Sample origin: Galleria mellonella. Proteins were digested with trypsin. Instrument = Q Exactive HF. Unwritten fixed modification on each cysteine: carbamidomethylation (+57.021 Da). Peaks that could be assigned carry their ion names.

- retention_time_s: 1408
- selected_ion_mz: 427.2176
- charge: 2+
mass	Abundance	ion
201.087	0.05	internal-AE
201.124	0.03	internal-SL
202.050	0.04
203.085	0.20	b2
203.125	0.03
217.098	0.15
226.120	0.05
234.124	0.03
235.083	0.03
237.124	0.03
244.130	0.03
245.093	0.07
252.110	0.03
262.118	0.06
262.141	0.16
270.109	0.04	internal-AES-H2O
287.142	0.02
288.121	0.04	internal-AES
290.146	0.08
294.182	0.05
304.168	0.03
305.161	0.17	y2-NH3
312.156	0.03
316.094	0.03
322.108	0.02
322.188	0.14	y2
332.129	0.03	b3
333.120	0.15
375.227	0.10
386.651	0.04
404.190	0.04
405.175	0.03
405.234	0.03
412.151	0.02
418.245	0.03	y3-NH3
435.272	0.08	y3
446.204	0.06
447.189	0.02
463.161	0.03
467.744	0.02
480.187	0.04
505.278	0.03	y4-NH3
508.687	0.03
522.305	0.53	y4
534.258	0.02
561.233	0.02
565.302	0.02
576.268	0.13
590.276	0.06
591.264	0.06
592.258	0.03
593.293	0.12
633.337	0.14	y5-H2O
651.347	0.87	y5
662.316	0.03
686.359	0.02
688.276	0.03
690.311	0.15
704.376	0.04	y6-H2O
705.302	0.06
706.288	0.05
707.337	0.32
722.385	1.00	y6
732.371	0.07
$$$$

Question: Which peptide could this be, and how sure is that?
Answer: MAESLFR
Reliability: firm, 99%

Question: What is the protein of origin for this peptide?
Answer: 27 kDa hemolymph protein (P83632), residues 214 to 220; number of other genes with the same peptide: 1.

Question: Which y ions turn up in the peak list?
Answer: y2, y3, y4, y5 and y6.

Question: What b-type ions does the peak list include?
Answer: b2 and b3.

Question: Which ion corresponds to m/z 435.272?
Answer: Identity of m/z 435.272: y3 - the last 3 residues (LFR), charge 1+.